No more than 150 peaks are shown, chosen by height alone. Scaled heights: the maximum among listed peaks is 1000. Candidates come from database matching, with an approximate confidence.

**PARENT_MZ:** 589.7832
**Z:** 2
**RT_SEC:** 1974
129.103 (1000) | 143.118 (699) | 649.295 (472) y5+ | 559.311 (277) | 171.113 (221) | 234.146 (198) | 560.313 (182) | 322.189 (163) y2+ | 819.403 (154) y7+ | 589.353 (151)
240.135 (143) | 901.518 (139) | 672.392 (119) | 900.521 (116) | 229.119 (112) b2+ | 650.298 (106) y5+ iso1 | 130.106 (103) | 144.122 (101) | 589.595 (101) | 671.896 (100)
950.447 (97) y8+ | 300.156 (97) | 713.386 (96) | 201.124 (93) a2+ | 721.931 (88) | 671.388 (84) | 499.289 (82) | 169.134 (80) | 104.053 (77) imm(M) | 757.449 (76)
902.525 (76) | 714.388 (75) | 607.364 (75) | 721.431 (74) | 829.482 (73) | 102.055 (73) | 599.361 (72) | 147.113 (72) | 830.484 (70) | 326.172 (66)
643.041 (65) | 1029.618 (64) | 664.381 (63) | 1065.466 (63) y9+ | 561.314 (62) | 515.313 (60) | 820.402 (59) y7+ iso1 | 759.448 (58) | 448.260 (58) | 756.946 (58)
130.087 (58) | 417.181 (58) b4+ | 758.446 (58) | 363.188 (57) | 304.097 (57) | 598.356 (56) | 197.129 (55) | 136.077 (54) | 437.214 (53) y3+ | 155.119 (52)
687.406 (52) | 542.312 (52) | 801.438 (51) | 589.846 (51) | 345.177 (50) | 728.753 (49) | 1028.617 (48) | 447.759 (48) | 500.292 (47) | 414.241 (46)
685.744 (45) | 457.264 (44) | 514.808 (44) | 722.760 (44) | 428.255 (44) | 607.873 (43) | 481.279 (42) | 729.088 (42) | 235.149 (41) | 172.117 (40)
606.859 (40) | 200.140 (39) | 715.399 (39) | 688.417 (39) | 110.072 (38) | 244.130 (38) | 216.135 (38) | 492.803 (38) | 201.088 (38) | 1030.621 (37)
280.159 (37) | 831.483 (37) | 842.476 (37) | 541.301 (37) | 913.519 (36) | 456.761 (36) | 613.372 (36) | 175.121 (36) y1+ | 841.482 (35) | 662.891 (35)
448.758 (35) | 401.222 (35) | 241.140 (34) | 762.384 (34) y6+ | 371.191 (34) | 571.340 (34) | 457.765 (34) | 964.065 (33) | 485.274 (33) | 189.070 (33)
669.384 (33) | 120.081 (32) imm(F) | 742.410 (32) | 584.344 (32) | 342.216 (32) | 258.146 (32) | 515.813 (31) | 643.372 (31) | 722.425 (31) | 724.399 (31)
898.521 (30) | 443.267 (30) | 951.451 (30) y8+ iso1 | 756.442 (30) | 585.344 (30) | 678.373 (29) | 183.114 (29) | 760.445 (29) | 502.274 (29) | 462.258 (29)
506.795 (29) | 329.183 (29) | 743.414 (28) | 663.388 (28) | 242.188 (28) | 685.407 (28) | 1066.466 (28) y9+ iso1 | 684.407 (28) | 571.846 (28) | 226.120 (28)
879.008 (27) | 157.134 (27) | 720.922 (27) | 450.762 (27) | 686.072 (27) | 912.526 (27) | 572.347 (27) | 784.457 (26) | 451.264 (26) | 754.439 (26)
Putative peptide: LDMGLPDDFR, probability 99%
PTMs: none
Chemical formula: C51H79N13O17S
Calculated monoisotopic mass: 1177.5438 Da
Precursor error: +6.9 ppm
Bond coverage: 8 of 9
Order not shown by the fragments: P6-D7
Probably co-isolated: GIEKAVDKAVEAIKAAAKPVESK, charge 4, m/z 588.85; its peaks: y1+ 147.11, b2+ 171.11, y2+ 234.15, b3+ 300.16, y3+ 363.19, b4+ 428.26, y4+ 462.26, b5+ 499.29, y5+ 559.31, b6+ 598.36, y6+ 687.41, b7+ 713.39, y7+ 758.45, y8+ 829.48, b8+ 841.48, y9+ 900.52, y10+ 1028.62

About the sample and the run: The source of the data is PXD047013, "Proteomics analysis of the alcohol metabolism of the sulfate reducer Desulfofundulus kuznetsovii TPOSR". Species sampled: Desulfofundulus sp. TPOSR. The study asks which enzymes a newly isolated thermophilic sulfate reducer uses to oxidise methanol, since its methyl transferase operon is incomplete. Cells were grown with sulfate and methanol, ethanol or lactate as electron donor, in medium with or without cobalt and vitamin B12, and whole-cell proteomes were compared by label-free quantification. Protease used: trypsin. MS instrument: Orbitrap Exploris 480 | fragmentation: HCD.